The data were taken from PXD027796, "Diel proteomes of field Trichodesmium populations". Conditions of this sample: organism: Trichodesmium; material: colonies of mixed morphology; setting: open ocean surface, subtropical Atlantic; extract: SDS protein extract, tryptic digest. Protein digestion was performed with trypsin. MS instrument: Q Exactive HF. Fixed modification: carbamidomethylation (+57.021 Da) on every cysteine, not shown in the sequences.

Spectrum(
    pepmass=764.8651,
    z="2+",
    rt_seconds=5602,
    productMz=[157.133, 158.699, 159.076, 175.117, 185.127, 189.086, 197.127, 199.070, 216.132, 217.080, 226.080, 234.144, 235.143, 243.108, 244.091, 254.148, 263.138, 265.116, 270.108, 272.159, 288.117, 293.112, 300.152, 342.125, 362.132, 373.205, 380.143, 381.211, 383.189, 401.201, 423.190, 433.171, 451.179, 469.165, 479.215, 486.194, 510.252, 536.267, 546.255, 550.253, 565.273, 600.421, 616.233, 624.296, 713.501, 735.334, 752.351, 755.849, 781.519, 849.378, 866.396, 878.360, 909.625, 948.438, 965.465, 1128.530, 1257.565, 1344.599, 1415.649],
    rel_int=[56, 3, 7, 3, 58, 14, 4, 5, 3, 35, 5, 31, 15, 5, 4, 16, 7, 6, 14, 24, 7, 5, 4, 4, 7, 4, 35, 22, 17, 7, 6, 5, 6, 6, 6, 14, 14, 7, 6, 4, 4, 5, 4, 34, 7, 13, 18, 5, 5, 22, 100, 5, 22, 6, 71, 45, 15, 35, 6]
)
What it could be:
- LASEYVNQNEFSK, probability 0.99
Mods: none | Formula: C67H101N17O24 | Theoretical neutral mass: 1527.7205 Da | Precursor error: -3.2 ppm | Share of listed intensity explained: 87% | Bond coverage: 11 of 12 | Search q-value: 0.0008 | Precursor neutral mass: 1527.716 Da | Order not shown by the fragments: S12-K13
Matched peaks:
234.144 y2
381.211 y3
510.252 y4
624.296 y5
752.351 y6
866.396 y7
965.465 y8
1128.530 y9
1257.565 y10
1344.599 y11
1415.649 y12
185.127 b2
272.159 b3
401.201 b4
216.132 y2-H2O
735.334 y6-NH3
948.438 y8-NH3
254.148 b3-H2O
383.189 b4-H2O
546.255 b5-H2O
157.133 a2
373.205 a4
159.076 int(AS)
189.086 int(SE-CO)
199.070 int(SE-H2O)
217.080 int(SE)
226.080 int(NE-H2O)
235.143 int(YV-CO)
243.108 int(NQ)
244.091 int(NE)
263.138 int(YV)
265.116 int(EY-CO)
270.108 int(ASE-H2O)
288.117 int(ASE)
293.112 int(EY)
362.132 int(SEY-H2O)
380.143 int(SEY)
451.179 int(ASEY)
479.215 int(SEYV)
486.194 int(NQNE)